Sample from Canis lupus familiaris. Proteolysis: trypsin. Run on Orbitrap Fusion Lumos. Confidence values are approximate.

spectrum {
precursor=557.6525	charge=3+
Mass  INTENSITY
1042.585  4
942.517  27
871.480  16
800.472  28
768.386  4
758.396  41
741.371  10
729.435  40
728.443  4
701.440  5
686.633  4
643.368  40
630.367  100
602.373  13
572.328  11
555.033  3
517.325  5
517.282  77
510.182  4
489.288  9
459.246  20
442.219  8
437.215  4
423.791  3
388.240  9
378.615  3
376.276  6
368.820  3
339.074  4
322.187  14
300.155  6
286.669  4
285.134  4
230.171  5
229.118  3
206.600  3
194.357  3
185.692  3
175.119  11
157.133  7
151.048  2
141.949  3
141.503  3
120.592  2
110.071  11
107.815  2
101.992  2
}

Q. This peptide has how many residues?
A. Number of residues: 13.

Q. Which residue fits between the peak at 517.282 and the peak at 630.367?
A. The match is leucine or isoleucine (L/I): gap 113.085, residue mass 113.084.

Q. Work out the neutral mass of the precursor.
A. With 1.00728 as the proton mass, (m/z − 1.00728) × 3 = 1669.936 Da.

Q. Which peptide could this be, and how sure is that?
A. (tmt)-GTEIVAIDALHFR
Confidence in the match: 0.99

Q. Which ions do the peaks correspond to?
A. imm H (110.07), y1 (175.12), internal-ID (229.12), cleaved tag (230.17), internal-HF (285.13), y4(2+) (286.67), internal-AID (300.16), y2 (322.19), b2 (388.24), internal-DALH (437.22), y3-NH3 (442.22), y3 (459.25), a3 (489.29), b3 (517.28), y4 (572.33), a4 (602.37), b4 (630.37), y5 (643.37), a5 (701.44), b5 (729.44), y6-NH3 (741.37), y6 (758.40), b6 (800.47), y7 (871.48), y8 (942.52)

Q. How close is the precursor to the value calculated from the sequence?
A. The m/z should be 557.6524 in theory, so the error is +0.1 ppm.

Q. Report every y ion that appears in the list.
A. y1, y2, y3, y4, y5, y6, y7 and y8.